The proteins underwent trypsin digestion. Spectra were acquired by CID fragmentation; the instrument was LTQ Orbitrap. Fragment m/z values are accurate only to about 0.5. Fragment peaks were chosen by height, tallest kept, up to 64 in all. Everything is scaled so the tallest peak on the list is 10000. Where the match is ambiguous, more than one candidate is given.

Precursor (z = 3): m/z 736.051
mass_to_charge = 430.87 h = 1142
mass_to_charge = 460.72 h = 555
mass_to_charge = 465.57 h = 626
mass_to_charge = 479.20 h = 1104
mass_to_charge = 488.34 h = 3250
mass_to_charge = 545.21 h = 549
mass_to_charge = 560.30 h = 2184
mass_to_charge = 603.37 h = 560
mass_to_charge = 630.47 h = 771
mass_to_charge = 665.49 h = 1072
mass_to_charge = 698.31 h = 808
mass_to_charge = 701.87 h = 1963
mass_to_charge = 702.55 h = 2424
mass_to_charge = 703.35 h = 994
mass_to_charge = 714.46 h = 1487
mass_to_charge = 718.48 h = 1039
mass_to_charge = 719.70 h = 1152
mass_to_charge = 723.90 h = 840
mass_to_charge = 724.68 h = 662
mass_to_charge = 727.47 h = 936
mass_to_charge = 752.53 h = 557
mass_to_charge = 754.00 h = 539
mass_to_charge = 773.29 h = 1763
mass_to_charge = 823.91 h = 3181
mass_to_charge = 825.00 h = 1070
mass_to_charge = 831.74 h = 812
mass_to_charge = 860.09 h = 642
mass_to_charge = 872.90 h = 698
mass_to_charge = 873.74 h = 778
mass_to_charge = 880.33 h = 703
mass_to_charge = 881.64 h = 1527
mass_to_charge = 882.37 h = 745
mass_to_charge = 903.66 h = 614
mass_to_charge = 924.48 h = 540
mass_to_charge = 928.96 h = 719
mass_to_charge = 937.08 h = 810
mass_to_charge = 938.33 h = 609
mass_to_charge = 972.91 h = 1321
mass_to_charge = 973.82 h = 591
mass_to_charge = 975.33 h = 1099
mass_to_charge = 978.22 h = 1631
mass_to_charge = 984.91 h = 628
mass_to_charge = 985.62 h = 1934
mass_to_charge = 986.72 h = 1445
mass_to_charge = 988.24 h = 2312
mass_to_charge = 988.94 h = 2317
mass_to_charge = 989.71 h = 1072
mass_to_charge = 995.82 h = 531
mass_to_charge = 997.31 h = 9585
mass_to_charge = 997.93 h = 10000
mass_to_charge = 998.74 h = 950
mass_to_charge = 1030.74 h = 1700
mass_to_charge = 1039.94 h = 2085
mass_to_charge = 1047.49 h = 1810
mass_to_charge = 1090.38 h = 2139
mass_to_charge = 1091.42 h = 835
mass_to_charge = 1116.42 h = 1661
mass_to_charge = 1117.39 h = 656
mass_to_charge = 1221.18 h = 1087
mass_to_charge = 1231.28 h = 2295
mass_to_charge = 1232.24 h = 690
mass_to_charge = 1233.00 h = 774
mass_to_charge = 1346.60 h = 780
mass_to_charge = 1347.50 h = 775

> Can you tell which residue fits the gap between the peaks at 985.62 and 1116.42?
The spacing comes out at 130.80. That corresponds to methionine (M), residue mass 131.04.

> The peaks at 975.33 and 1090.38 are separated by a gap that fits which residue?
They sit 115.05 apart, and that matches aspartate (D) (residue mass 115.03).

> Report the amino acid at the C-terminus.
Lysine [K].

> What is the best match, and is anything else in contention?
IVSFRVPWMDDKGDVQVSK (prob. 99%)

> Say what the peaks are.
560.30 y5+; 430.87 y8++; 975.33 y9+; 488.34 y9++; 1090.38 y10+; 880.33 y15++; 997.93 y17++; 1047.49 y18++; 603.37 b5+; 985.62 b8+; 1116.42 b9+; 1346.60 b11+; 823.91 b14++; 1030.74 b18++; 479.20 y9-H2O++; 986.72 b8+ isotope; 1091.42 y10+ isotope; 1117.39 b9+ isotope; 1347.50 b11+ isotope

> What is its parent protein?
Glutamate dehydrogenase (C8U37_101216, A0A2T5IRC4), residues 61 to 79.

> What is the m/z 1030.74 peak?
The ion b18++ accounts for m/z 1030.74: the first 18 residues (IVSFRVPWMDDKGDVQVS), charge 2+.

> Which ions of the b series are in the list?
b5, b8, b9, b11, b14 and b18.